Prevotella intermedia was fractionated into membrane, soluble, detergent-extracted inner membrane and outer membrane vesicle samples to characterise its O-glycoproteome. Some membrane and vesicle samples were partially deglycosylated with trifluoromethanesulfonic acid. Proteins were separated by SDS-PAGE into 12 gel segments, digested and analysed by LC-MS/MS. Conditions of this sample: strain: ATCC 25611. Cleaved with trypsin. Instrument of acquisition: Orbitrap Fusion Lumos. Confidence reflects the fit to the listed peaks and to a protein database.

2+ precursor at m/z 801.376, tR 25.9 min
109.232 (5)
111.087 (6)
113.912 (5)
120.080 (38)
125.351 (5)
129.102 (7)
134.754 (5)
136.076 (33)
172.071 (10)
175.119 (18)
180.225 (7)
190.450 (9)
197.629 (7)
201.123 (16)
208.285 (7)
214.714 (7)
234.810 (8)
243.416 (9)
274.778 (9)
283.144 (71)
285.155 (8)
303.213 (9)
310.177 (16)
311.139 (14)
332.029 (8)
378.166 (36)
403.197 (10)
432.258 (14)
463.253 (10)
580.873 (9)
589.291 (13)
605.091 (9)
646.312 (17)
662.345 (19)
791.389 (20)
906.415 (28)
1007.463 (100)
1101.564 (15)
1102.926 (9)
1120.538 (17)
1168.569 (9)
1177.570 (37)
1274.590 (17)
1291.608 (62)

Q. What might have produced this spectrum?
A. {"FYNGLTDETEEKR": "high, 99%"}

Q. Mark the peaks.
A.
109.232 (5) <unknown>
111.087 (6) <unknown>
113.912 (5) <unknown>
120.080 (38) <immonium F>
125.351 (5) <unknown>
129.102 (7) <unknown>
134.754 (5) <unknown>
136.076 (33) <immonium Y>
172.071 (10) <int. NG>
175.119 (18) <y1>
180.225 (7) <unknown>
190.450 (9) <unknown>
197.629 (7) <unknown>
201.123 (16) <unknown>
208.285 (7) <unknown>
214.714 (7) <unknown>
234.810 (8) <unknown>
243.416 (9) <unknown>
274.778 (9) <unknown>
283.144 (71) <a2>
285.155 (8) <int. NGL>
303.213 (9) <y2>
310.177 (16) <unknown>
311.139 (14) <b2>
332.029 (8) <unknown>
378.166 (36) <unknown>
403.197 (10) <unknown>
432.258 (14) <y3>
463.253 (10) <unknown>
580.873 (9) <unknown>
589.291 (13) <y10++>
605.091 (9) <unknown>
646.312 (17) <y11++>
662.345 (19) <y5>
791.389 (20) <y6>
906.415 (28) <y7>
1007.463 (100) <y8>
1101.564 (15) <unknown>
1102.926 (9) <unknown>
1120.538 (17) <y9>
1168.569 (9) <unknown>
1177.570 (37) <y10>
1274.590 (17) <y11-NH3>
1291.608 (62) <y11>

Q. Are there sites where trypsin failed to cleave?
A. After K12; 1 in total.

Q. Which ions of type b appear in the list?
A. b2.